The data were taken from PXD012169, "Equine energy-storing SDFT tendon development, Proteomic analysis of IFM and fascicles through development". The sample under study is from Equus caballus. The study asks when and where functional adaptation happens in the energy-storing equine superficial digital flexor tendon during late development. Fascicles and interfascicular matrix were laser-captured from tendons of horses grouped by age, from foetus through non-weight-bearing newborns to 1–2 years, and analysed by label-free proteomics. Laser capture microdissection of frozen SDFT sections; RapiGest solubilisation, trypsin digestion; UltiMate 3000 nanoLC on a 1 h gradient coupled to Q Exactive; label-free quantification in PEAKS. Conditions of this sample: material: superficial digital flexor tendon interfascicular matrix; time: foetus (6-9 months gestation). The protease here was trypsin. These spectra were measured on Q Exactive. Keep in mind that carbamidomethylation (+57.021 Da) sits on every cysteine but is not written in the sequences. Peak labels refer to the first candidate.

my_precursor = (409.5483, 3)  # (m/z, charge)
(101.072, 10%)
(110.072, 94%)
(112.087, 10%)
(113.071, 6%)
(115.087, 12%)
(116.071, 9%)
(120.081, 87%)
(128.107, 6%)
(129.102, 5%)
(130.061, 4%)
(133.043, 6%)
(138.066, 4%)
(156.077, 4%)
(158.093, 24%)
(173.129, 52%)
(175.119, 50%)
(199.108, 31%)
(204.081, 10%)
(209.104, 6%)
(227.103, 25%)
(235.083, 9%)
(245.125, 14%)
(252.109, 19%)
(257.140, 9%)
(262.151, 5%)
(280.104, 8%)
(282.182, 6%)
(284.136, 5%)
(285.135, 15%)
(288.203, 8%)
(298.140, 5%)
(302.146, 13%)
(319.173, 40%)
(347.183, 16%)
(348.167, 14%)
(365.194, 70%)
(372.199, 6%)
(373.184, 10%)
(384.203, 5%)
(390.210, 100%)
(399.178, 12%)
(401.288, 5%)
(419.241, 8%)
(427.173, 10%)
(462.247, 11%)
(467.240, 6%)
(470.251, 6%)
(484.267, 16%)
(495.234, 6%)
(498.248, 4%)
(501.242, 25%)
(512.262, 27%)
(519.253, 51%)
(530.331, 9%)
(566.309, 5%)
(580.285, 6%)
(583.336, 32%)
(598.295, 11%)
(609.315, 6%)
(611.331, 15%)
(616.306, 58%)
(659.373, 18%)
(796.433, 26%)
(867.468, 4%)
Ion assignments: 175.12 [y1 +R], 262.15 [y2 +S], 319.17 [y3 +G], 390.21 [y4 +A], 519.25 [y5 +E], 616.31 [y6 +P], 365.19 [b3 +LNH], 512.26 [b4 +F], 611.33 [b5 +V], 158.09 [y1-17], 245.13 [y2-17], 302.15 [y3-17], 372.20 [y4-18], 373.18 [y4-17], 501.24 [y5-18], 598.30 [y6-18], 347.18 [b3-18], 348.17 [b3-17], 495.23 [b4-17], 484.27 [a4], 583.34 [a5], 199.11 [int PE-28], 227.10 [int PE], 252.11 [int NH], 257.14 [int HF-28], 285.14 [int HF], 298.14 [int PEA], 384.20 [int HFV], 399.18 [int NHF], 498.25 [int NHFV], 110.07 [immonium H], 112.09 [immonium R-17], 120.08 [immonium F]
Interpretation: LNHFVPEAGSR (confidence 99%)
Theoretical neutral mass: 1225.6204 Da
Matched intensity: 76%
Bond coverage: 8 of 10
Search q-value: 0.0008
From protein: Collagen alpha-3(VI) chain (COL6A3, A0A5F5PTP6)
Organism: Equus caballus
Observed mass: 1225.623 Da
Stretches of unproven order: L1-H3